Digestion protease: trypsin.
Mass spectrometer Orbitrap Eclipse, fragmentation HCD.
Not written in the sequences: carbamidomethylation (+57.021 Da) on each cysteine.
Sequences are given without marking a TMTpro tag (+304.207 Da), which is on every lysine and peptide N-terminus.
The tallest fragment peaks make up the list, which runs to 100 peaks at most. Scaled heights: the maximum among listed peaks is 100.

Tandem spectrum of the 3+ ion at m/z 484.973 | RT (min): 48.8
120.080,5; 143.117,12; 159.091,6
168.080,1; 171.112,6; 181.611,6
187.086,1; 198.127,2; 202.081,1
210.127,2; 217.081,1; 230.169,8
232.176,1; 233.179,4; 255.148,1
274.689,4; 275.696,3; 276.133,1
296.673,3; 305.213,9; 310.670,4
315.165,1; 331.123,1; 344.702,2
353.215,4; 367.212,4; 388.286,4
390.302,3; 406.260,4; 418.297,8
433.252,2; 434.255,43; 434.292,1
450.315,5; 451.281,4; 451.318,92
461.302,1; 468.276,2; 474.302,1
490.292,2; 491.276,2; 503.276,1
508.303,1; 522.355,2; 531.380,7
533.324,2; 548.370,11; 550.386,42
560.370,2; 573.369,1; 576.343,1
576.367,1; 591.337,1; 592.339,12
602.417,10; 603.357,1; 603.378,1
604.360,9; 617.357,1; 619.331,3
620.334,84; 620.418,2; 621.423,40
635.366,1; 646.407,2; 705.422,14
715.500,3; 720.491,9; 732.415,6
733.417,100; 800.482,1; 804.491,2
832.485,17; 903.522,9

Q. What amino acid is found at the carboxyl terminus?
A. Lysine, symbol K.

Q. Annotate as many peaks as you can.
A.
451.318	y1 +K
550.386	y2 +V
275.696	y2²⁺
621.423	y3 +A
720.491	y4 +V
434.255	b1 +E
620.334	b2 +W
733.417	b3 +L
832.485	b4 +V
903.522	b5 +A
434.292	y1-NH3
406.260	a1
592.339	a2
705.422	a3
804.491	a4
143.117	internal VA-CO
171.112	internal VA
159.091	imm(W)
305.213	tag ion

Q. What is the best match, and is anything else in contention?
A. EWLVAVK
Estimated confidence: 99%

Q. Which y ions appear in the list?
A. y1, y2, y3 and y4.